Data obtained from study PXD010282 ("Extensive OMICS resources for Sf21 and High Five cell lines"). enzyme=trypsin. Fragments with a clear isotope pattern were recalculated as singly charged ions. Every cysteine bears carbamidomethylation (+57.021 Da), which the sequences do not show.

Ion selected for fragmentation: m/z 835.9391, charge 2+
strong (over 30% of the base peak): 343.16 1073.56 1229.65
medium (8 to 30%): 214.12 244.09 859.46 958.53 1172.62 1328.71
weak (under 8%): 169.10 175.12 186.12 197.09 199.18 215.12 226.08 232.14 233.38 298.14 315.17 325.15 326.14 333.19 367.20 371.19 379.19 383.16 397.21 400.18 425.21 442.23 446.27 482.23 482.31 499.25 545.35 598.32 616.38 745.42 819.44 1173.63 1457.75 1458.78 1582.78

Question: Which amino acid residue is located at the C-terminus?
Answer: Arginine (R)

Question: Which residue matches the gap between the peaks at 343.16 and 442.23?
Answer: The two peaks differ by 99.07; this matches valine (V), residue mass 99.07.

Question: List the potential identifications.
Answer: VNEVGVDVNEAVLTGR (99%)

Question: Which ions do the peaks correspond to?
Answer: y1 175.12; y2 232.14; y3 333.19; y4 446.27; y6 616.38; y7 745.42; y8 859.46; y9 958.53; y10 1073.56; y11 1172.62; y12 1229.65; y13 1328.71; y14 1457.75; b2 214.12; b3 343.16; b4 442.23; b5 499.25; b6 598.32; b2-NH3 197.09; b3-H2O 325.15; b3-NH3 326.14; b4-NH3 425.21; b5-NH3 482.23; a2 186.12; a3 315.17; NE-H2O internal 226.08; NE internal 244.09; VGVD internal 371.19; NEVG internal 400.18

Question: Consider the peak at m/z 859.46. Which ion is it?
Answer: m/z 859.46, ion y8, the last 8 residues (NEAVLTGR), charge 1+.